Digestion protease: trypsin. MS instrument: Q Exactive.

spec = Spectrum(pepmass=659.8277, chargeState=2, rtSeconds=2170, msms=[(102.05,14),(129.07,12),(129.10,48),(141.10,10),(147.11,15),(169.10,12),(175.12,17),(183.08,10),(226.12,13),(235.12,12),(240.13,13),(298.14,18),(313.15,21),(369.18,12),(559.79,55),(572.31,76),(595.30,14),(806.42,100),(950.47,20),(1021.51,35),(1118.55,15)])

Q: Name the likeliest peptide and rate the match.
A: [+42.0106]-SAPAGSPHPAASAR [0.99]

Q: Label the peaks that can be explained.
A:
| m/z | ion |
|---|---|
| 102.05 | a1 |
| 129.07 | internal AG |
| 141.10 | internal AP-CO |
| 169.10 | internal AP |
| 175.12 | y1 |
| 183.08 | b2-H2O |
| 226.12 | internal PAG |
| 235.12 | internal PH |
| 240.13 | internal APA |
| 298.14 | b3 |
| 369.18 | b4 |
| 559.79 | y12²⁺ |
| 572.31 | y6 |
| 595.30 | y13²⁺ |
| 806.42 | y8 |
| 950.47 | y10 |
| 1021.51 | y11 |
| 1118.55 | y12 |

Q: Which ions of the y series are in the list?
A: y1, y6, y8, y10, y11, y12 and y13.

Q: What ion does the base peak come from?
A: The ion y8 accounts for m/z 806.42: the last 8 residues (PHPAASAR), charge 1+.